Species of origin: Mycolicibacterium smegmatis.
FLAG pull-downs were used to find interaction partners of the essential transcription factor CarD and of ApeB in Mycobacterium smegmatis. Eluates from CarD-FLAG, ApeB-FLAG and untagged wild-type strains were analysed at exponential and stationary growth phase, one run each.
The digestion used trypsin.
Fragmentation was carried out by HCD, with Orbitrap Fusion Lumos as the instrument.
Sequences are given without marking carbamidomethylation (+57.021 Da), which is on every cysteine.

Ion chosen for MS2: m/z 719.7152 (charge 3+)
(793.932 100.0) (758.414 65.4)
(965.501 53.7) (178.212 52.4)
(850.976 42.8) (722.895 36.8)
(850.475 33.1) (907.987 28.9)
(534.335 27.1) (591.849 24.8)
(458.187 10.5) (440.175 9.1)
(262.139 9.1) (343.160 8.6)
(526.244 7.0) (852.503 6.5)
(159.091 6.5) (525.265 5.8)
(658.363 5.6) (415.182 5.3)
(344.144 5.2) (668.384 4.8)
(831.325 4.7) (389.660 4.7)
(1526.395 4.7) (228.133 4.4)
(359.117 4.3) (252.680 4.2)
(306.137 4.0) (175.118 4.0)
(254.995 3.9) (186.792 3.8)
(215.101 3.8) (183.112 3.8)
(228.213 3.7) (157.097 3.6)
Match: AGVDDLAAFDDVVLATGVRPR - fairly high
Modified residues: none
Chemical formula: C94H153N27O31
Matched intensity: 79%
Bonds covered: 9 of 20
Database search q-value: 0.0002
Taxon: Mycolicibacterium smegmatis
Neutral mass: 2156.124 Da
Marked peaks:
mz,ion
157.10,int(GV)
175.12,y1
215.10,int(VD)
228.13,b3
343.16,b4
344.14,int(DDL)
415.18,int(DDLA)
440.18,b5-H2O
458.19,b5
534.34,y10++
591.85,y11++
668.38,y6-NH3
722.90,y13++
758.41,y14++
793.93,y15++
850.48,y16++
850.98,y16++ isotope
852.50,y8-NH3
907.99,y17++
965.50,y18++